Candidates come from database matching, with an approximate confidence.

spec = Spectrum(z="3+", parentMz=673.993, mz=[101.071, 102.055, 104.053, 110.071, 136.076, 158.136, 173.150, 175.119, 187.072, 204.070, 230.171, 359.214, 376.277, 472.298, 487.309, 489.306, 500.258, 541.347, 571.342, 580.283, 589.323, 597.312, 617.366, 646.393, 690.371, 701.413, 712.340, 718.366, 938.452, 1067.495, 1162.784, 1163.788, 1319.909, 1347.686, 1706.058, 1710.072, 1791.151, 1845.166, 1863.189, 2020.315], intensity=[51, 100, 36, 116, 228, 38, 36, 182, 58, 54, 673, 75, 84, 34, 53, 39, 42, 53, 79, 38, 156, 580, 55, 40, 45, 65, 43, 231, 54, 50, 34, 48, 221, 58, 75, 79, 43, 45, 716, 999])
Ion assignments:
* 175.119 = y1
* 500.258 = y4
* 597.312 = y5
* 712.340 = y6
* 589.323 = b2
* 718.366 = b3
* 938.452 = b5
* 1067.495 = b6
* 580.283 = y5-17
* 690.371 = a3
* 101.071 = Imm-Q
* 102.055 = Imm-E
* 104.053 = Imm-M
* 110.071 = Imm-H
* 136.076 = Imm-Y
* 230.171 = cleaved tag
Candidate sequences: {"[TMT6plex]-MK[Succinyl]EYGEQIDPSTHR": 0.90}
Chemical formula: C83[13C]4H135N22[15N]O30S; Calculated monoisotopic mass: 2018.9570 Da; Intensity explained: 46%; Source protein: Protein canopy homolog 2 (CNPY2, Q9Y2B0); Location: 89-102; Species: Homo sapiens; Neutral mass: 2018.957 Da; Residues the ladder does not order: M1-K2, Y4-G5, Q7-I8, S11-H13

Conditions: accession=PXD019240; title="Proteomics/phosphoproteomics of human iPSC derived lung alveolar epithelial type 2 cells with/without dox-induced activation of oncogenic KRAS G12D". The sample under study is from Homo sapiens. Sample details: strain: iPSC line with NKX2-1 GFP and SFTPC tdTomato reporters; material: iPSC-derived alveolar epithelial type 2 cells; genotype: doxycycline-inducible KRAS G12D in AAVS1; extract: whole proteome; tmt mix: doxycycline vs vehicle. The proteins were cleaved with trypsin. The instrument used was Q Exactive HF-X. Peaks come from MaxQuant's processed lists, in which most multiply charged fragments are given as 1+.